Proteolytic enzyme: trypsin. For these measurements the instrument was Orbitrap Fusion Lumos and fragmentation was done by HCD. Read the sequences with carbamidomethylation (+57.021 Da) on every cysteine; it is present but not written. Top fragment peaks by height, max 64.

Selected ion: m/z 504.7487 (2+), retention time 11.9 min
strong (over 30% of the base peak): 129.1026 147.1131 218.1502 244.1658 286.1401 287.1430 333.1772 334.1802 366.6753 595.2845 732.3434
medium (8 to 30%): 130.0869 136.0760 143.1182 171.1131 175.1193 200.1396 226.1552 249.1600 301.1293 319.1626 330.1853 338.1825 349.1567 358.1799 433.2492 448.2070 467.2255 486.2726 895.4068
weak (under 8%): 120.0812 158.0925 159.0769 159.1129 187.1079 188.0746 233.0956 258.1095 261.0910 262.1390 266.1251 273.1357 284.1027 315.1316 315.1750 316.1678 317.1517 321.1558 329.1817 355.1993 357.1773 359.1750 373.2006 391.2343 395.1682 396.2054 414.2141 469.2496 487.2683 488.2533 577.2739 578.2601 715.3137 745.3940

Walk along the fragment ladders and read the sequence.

A neutral mass of 1007.483 Da follows from the precursor at m/z 504.7487 with charge 2+.

y series from the C-terminal end, starting value H2O + H+ (19.018):
y1 175.1193: +156.1015 = R
y2 338.1825: +163.0632 = Y
y3 467.2255: +129.0430 = E
y4 595.2845: +128.0590 = Q
y5 732.3434: +137.0589 = H
y6 895.4068: +163.0634 = Y
What is left from the last y ion to MH+: 113.08 = L/I

The peptide in the match is IYHQEYR, at 1007.482 Da by calculation. These steps cannot tell L from I.

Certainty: confident, 99%
Marked peaks:
  366.6753 y5 2+
  595.2845 y4
  732.3434 y5
  136.0760 Imm-Y
  338.1825 y2
  249.1600 a2
  895.4068 y6
  448.2070 y6 2+
  175.1193 y1
  467.2255 y3
  414.2141 b3
  578.2601 y4-NH3
  577.2739 y4-H2O
  321.1558 y2-NH3
  395.1682 int HQE
  158.0925 y1-NH3
  396.2054 b3-H2O
  715.3137 y5-NH3